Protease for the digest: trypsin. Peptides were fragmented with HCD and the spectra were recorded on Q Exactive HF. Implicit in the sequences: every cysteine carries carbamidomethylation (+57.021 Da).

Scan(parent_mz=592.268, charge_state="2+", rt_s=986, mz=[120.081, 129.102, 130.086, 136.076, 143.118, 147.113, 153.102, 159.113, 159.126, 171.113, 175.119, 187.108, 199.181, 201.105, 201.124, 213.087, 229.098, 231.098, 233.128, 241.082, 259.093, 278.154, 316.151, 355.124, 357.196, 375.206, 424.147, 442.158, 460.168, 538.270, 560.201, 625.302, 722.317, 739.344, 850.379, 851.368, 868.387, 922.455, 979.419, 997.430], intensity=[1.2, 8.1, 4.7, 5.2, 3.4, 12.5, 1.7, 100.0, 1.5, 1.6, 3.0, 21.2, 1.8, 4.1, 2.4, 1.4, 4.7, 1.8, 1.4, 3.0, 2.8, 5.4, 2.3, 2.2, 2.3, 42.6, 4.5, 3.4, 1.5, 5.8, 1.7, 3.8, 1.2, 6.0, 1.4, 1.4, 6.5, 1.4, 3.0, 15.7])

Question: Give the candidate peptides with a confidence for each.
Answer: SVEENSYPMK
Confidence in the match: 0.99

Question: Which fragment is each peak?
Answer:
147.113 y1
278.154 y2
375.206 y3
538.270 y4
625.302 y5
739.344 y6
868.387 y7
997.430 y8
187.108 b2
316.151 b3
129.102 y1-H2O
130.086 y1-NH3
357.196 y3-H2O
722.317 y6-NH3
850.379 y7-H2O
851.368 y7-NH3
979.419 y8-H2O
159.113 a2
231.098 internal EE-CO
241.082 internal EE-H2O
259.093 internal EE
460.168 internal EENS
136.076 immonium Y